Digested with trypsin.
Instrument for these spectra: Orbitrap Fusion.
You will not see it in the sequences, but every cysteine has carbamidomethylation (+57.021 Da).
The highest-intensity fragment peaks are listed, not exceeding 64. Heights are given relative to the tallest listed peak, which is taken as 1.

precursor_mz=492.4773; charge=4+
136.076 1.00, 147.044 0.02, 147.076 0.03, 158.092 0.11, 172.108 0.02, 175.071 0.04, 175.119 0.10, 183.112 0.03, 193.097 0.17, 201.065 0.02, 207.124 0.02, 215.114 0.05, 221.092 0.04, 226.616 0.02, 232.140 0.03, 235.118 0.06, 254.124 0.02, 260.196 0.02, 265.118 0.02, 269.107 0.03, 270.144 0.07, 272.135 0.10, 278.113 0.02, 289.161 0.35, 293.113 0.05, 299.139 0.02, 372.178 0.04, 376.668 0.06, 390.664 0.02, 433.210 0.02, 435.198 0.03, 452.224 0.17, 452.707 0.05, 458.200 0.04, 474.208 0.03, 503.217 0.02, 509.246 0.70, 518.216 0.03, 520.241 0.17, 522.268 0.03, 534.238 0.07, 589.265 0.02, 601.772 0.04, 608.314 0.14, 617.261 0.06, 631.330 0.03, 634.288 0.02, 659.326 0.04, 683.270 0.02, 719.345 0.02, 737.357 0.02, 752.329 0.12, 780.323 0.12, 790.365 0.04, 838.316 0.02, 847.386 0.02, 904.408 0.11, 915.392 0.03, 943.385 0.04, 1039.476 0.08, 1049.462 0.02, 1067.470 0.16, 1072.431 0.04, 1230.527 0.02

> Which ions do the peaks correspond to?
Y immonium 136.08, a2 147.08, y1-NH3 158.09, b2 175.07, y1 175.12, internal GY-CO 193.10, internal PH-CO 207.12, y2-NH3 215.11, internal GY 221.09, y4^2 226.62, y2 232.14, internal PH 235.12, internal YE-CO 265.12, internal HM 269.11, b3-H2O 270.14, y3-NH3 272.14, internal GGY 278.11, y3 289.16, internal YE 293.11, internal PHH 372.18, y4-NH3 435.20, y4 452.22, b9^2 452.71, internal PHHM 503.22, y5 509.25, b5 522.27, b10^2 534.24, y11^2 589.27, y6 608.31, internal PHHMGG 617.26, a6 631.33, b6 659.33, y7-H2O 719.35, y7 737.36, b7 790.37, b8 847.39, b9 904.41, a10 1039.48, b10-H2O 1049.46, b10 1067.47, b11 1230.53

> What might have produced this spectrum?
1. SSLPHHMGGYYEVGYGGR (99%)

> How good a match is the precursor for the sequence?
The calculated m/z equals 492.4771; accordingly, the error equals +0.5 ppm.

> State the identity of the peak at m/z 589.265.
The peak at m/z 589.265 is assigned to y11^2, which represents the last 11 residues (GGYYEVGYGGR), charge 2+.

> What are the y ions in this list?
y1, y2, y3, y4, y5, y6, y7 and y11.

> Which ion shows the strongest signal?
The annotation at m/z 136.076 is Y immonium, which stands for the immonium ion of tyrosine.